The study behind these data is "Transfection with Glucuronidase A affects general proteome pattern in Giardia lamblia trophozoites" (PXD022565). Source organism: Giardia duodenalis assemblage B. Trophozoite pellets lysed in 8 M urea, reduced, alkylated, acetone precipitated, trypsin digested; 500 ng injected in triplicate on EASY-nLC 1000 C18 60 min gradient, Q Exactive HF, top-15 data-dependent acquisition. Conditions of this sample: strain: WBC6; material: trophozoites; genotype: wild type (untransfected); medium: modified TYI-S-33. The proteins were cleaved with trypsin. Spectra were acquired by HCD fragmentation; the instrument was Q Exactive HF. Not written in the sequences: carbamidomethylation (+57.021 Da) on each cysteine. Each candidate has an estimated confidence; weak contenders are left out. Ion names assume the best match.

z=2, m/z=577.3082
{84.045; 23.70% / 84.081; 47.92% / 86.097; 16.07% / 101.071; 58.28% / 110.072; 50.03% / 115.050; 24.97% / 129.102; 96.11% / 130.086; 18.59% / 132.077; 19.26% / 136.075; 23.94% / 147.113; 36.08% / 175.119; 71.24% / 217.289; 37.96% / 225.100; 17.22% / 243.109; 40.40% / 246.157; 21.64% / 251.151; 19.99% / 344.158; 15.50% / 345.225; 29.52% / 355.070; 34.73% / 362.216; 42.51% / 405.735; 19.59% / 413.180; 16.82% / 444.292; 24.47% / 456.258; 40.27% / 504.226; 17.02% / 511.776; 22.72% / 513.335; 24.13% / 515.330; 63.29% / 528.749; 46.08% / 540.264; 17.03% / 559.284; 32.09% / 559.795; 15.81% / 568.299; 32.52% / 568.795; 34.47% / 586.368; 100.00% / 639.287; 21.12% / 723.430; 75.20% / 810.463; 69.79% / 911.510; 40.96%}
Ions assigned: 175.119 (y1) | 246.157 (y2) | 345.225 (y3) | 444.292 (y4) | 515.330 (y5) | 586.368 (y6) | 723.430 (y7) | 362.216 (y7^2) | 810.463 (y8) | 405.735 (y8^2) | 911.510 (y9) | 456.258 (y9^2) | 115.050 (b2) | 243.109 (b3) | 344.158 (b4) | 639.287 (b7) | 511.776 (y10-17^2) | 225.100 (b3-18) | 413.180 (b5-18) | 568.299 (parent-18^2) | 568.795 (parent-17^2) | 84.045 (immonium Q-17) | 101.071 (immonium Q) | 110.072 (immonium H)
Putative peptide: GGQTSHAAVVAR
Reliability: 99%
PTMs: none
Theoretical neutral mass: 1152.6000 Da
Precursor error: +1.6 ppm
Intensity explained: 66%
Bonds covered: 10 of 11
Protein match: Pyruvate, phosphate dikinase (QR46_0698, A0A132NZX6)
Residues: 459-470